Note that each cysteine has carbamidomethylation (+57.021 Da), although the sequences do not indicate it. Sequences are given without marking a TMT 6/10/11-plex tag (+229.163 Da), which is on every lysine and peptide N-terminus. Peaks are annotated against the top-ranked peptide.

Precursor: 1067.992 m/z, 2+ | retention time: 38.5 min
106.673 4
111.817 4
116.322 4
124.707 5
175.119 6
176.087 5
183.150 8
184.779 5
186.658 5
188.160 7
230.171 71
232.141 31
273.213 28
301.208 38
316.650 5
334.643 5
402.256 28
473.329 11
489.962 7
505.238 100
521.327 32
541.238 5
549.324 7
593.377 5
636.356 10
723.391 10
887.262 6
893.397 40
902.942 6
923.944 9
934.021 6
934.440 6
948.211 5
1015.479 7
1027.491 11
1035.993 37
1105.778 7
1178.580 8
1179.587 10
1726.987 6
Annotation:
175.119 → y1+
230.171 → cleaved tag
232.141 → y2+
273.213 → a1+
301.208 → b1+
402.256 → b2+
505.238 → y5+
521.327 → a3+
549.324 → b3+
636.356 → b4+
723.391 → b5+
893.397 → y9+
1035.993 → p-CH4SO++
Top hit: ATFSSM[+15.9949]SGLDSVSDSGEGR
Certainty: 0.99
Chemical formula: C83[13C]4H140N23[15N]O36S
Calculated monoisotopic mass: 2133.9687 Da
Bond coverage: 9 of 18
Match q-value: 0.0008
From protein: LIM domain only 7 (Lmo7, A0AAQ4VMW3)
Species: Mus musculus

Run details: Species sampled: Mus musculus. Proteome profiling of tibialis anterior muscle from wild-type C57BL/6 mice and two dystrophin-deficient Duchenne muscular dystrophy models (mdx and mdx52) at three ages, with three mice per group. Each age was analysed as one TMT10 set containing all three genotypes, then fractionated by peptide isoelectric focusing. Sample conditions: strain: C57BL/6 background; material: tibialis anterior muscle; health: mixed: healthy and Duchenne muscular dystrophy models; multiplexed genotypes: wild type, mdx, mdx52 (3 mice each); fraction: IEF fraction 14. Enzyme used for proteolysis: trypsin. Acquisition details: instrument Q Exactive, fragmentation HCD.